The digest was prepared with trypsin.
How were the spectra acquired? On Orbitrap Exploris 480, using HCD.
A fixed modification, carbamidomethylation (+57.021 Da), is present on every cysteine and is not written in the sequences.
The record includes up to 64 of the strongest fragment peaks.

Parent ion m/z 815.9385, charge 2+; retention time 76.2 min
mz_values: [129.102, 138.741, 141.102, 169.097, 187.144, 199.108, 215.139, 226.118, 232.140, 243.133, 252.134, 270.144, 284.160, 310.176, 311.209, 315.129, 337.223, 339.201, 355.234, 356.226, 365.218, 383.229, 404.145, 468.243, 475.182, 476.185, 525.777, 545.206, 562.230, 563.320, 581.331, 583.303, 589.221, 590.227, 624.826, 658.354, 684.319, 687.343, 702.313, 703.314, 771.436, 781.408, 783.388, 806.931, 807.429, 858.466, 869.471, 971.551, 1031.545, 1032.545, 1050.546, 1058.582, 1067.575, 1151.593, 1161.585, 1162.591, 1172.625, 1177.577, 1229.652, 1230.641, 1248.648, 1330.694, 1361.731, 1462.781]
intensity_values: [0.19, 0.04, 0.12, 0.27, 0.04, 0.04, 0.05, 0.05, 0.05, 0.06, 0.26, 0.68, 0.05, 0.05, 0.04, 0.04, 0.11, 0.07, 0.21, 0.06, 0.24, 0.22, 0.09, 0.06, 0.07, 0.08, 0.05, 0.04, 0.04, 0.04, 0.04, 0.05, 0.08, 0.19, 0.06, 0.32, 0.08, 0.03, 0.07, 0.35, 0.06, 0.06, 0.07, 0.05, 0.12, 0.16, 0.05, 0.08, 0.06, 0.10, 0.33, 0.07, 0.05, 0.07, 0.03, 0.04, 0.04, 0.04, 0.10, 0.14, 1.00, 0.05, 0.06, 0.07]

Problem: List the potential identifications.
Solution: PATLPTPGIVTDGTKY
Conf.: 99%

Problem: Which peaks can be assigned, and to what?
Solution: 1248.65 (y12); 270.14 (b3); 1050.55 (y10); 169.10 (b2); 252.13 (b3-H2O); 365.22 (b4-H2O); 383.23 (b4); 355.23 (a4); 1230.64 (y12-H2O); 807.43 (prec-NH3^2); 141.10 (a2); 1032.55 (y10-H2O); 684.32 (y6); 1151.59 (y11); 783.39 (y7); 1462.78 (y14); 1361.73 (y13); 468.24 (y4); 624.83 (y12^2); 215.14 (int TL); 310.18 (y2); 806.93 (prec-H2O^2); 525.78 (y10^2); 199.11 (int PT); 581.33 (b6); 187.14 (int TL-CO); 563.32 (b6-H2O)